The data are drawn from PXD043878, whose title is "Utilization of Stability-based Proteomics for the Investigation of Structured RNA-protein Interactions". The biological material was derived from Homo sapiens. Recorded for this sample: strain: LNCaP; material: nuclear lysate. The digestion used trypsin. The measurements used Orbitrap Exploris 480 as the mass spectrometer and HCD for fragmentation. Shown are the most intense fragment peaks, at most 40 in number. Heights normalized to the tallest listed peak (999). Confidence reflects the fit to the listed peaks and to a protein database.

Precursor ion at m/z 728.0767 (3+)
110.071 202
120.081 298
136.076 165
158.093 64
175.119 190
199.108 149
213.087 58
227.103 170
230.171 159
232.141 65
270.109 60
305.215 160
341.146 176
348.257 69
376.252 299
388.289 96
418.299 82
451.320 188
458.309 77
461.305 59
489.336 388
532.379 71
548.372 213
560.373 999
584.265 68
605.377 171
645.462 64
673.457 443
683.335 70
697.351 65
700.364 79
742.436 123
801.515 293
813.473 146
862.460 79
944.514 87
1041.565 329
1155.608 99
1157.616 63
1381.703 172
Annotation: y1 +R = 175.119 | y2 +G = 232.141 | y4 +LL = 458.309 | y5 +F = 605.377 | y6 +H = 742.436 | y7 +A = 813.473 | y8 +M = 944.514 | y9 +P = 1041.565 | y10 +N = 1155.608 | y12 +PE = 1381.703 | b1 +(+304.21)-A = 376.252 | b2 +I = 489.336 | b3 +A = 560.373 | b4 +L = 673.457 | b5 +Q = 801.515 | y1-NH3 = 158.093 | a1 = 348.257 | a3 = 532.379 | a4 = 645.462 | int PE-CO = 199.108 | int PE = 227.103 | int PEN = 341.146 | int PMAHF = 584.265 | int PMAHFL = 697.351 | imm. H = 110.071 | imm. F = 120.081 | tag ion = 305.215
Interpretation: (+304.21)-AIALQPENPMAHFLLGR
ID confidence: 99%
Molecular formula: C93[13C]7H161N25[15N]2O25S
Precursor error: +1.4 ppm
Explained intensity: 80%
Cleavages seen: 14 of 16
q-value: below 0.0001
Protein's organism: Homo sapiens
Precursor neutral mass: 2181.208 Da